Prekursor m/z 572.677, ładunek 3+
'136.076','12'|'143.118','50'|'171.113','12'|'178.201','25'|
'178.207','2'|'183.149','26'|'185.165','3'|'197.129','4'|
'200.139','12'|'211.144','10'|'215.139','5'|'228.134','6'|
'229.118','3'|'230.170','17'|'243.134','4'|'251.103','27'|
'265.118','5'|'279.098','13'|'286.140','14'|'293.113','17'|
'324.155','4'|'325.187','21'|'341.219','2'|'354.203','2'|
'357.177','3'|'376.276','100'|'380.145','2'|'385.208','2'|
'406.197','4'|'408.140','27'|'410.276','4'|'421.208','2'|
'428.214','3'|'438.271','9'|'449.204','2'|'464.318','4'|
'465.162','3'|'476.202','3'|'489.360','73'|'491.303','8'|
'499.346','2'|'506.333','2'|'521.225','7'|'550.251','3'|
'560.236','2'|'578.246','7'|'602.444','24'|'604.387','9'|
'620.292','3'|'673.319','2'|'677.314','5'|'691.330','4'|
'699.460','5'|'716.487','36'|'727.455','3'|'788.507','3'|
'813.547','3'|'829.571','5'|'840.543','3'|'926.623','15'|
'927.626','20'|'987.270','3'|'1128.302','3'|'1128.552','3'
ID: GIDYEIVPINLIK[+229.1629]
Est. probability: 99%
Close rivals: none found
Monoisotopic mass: 1715.0072 Da | Bonds covered: 11 of 12 | Protein match: Maleylacetoacetate isomerase (Gstz1, Q9WVL0)
Explained peaks: y1 (376.276), y2 (489.360), a2 (143.118), y4 (716.487), int DY-CO (251.103), int DYE (408.140), int PI-CO (183.149), y3 (602.444), int PIN (325.187), tag ion (230.170), int YE (293.113), y6 (926.623), b3 (286.140), int DY (279.098), b2 (171.113), int IN-CO (200.139), immonium Y (136.076), int PI (211.144), int PINL (438.271), b5 (578.246), int IDYE (521.225), int IN (228.134), y5 (829.571), int EI-CO (215.139), int YE-CO (265.118), y4-NH3 (699.460), int YEI (406.197), b6 (691.330), int VP (197.129), int EI (243.134), int ID (229.118), a5 (550.251), a4 (421.208), int INL (341.219), b6-H2O (673.319), b4 (449.204), b5-H2O (560.236)

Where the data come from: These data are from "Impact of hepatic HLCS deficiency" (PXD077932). The sample was taken from Mus musculus. The sample: run type: fraction series; material: liver; genotype: Hlcs floxed; time: 24 h fasted; tmt mix: eGFP-injected control and iCre-injected Hlcs liver knockout; fraction: 4. Enzyme: trypsin. Note that the data were acquired on Orbitrap Fusion Lumos with HCD fragmentation.